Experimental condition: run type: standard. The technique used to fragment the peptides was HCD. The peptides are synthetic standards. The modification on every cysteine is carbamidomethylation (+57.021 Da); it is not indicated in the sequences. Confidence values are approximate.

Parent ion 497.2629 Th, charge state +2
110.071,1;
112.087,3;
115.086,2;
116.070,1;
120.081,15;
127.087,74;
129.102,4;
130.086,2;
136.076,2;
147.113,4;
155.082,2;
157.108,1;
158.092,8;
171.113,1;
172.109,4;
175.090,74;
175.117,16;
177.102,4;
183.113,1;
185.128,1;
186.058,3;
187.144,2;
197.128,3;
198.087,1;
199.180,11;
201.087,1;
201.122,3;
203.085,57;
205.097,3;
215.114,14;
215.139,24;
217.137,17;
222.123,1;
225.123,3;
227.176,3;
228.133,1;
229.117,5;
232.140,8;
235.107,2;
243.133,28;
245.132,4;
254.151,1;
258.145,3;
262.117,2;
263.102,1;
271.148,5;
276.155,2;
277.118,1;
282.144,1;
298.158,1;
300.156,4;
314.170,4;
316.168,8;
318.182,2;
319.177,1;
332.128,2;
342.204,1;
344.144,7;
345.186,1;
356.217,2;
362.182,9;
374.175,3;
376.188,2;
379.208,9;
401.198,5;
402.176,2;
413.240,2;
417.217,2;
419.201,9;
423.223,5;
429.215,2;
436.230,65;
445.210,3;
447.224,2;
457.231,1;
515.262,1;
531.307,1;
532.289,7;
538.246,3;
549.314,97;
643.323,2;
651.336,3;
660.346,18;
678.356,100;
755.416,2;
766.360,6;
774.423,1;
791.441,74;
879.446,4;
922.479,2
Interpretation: AMIELGFGR (very high, 99%)
Mods: none; Molecular formula: C44H72N12O12S; Monoisotopic mass: 992.5113 Da; Matched intensity: 78%; Bonds covered: 8 of 8; Precursor neutral mass: 992.511 Da
Assigned peaks: 112.087 [immonium R-NH3], 120.081 [immonium F], 157.108 [y1-H2O], 158.092 [y1-NH3], 171.113 [int(LG)], 175.090 [a2], 175.117 [y1], 177.102 [int(GF-CO)], 203.085 [b2], 205.097 [int(GF)], 215.114 [y2-NH3], 215.139 [int(IE-CO)], 217.137 [int(MI-CO)], 225.123 [int(IE-H2O)], 232.140 [y2], 243.133 [int(IE)], 245.132 [int(MI)], 262.117 [int(GFG)], 282.144 [int(ELG-H2O)], 298.158 [b3-H2O], 300.156 [int(ELG)], 316.168 [b3], 318.182 [int(LGF)], 356.217 [int(IEL)], 362.182 [y3-NH3], 374.175 [int(MIE)], 379.208 [y3], 413.240 [int(IELG)], 417.217 [a4], 419.201 [y4-NH3], 436.230 [y4], 445.210 [b4], 447.224 [int(ELGF)], 532.289 [y5-NH3], 549.314 [y5], 660.346 [y6-H2O], 678.356 [y6], 791.441 [y7], 922.479 [y8]